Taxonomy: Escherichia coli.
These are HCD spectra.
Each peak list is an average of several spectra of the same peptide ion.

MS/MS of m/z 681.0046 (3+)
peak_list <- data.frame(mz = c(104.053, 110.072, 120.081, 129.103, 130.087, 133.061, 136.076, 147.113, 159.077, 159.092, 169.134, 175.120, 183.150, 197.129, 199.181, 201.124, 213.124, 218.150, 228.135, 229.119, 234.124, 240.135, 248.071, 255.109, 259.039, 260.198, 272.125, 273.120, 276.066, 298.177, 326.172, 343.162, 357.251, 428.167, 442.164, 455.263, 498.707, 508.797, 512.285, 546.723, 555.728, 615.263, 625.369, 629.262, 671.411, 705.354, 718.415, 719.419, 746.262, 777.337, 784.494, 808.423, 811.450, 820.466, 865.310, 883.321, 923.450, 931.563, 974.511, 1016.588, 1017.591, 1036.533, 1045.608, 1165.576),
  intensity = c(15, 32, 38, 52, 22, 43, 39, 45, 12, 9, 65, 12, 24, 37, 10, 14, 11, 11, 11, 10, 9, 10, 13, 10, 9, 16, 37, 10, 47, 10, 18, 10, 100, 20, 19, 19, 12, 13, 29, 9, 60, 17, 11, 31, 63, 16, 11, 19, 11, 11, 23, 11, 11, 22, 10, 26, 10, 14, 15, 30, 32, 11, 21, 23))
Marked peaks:
* 147.113 = y1 +K
* 260.198 = y2 +L
* 357.251 = y3 +P
* 671.411 = y7
* 784.494 = y8 +I
* 931.563 = y9 +F
* 1045.608 = y10 +N
* 276.066 = b2 +DC[Carbamidomethyl]
* 746.262 = b6
* 883.321 = b7 +H
* 442.164 = b7 2+
* 498.707 = b8 2+ +I
* 555.728 = b9 2+ +N
* 629.262 = b10 2+ +F
* 129.103 = y1-H2O
* 130.087 = y1-NH3
* 865.310 = b7-H2O
* 546.723 = b9-H2O 2+
* 777.337 = b14-H2O 2+
* 248.071 = a2
* 228.135 = int IN
* 104.053 = immonium M
* 110.072 = immonium H
* 120.081 = immonium F
First choice: DC[Carbamidomethyl]MTHTHINFIGSGLPLK
Estimated probability: 0.99
Mods: carbamidomethylation on C2
Chemical formula: C89H141N25O26S2
Bonds covered: 10 of 17
Source protein: Uncharacterized oxidoreductase YdhV (ydhV, P76192)
Protein positions: 492-509
Protein's organism: Escherichia coli